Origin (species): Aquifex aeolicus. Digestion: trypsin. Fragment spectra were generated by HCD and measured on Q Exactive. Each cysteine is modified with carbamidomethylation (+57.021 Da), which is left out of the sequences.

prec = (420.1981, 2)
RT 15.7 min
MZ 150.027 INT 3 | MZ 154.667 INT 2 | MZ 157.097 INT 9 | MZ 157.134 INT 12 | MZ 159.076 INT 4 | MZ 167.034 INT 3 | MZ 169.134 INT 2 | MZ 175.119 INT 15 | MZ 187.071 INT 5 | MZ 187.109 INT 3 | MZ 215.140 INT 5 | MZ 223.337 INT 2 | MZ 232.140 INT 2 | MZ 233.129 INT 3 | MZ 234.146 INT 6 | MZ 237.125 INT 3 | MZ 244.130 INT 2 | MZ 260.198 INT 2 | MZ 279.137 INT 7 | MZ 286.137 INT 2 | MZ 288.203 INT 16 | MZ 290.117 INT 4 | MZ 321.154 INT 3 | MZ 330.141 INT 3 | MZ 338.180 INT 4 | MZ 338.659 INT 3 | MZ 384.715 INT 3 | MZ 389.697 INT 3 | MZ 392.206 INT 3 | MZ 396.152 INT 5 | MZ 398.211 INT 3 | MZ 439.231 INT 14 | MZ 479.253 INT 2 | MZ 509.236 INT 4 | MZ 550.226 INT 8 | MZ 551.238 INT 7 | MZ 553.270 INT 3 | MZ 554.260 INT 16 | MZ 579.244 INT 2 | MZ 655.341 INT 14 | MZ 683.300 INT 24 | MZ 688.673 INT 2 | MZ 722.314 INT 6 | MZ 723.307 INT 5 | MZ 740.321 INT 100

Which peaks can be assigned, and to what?
mz,ion
740.321,y6
683.300,y5
554.260,y4
175.119,y1
439.231,y3
157.097,b2
722.314,y6-H2O
187.071,internal GE
338.180,y2
159.076,internal GE-CO
321.154,y2-NH3
286.137,b3

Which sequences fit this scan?
VGEDTYR
Certainty: 99%

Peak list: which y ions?
y1, y2, y3, y4, y5 and y6.

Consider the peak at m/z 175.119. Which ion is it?
The ion observed at m/z 175.119 is y1. It represents the last residue (R), charge 1+.

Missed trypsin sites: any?
None.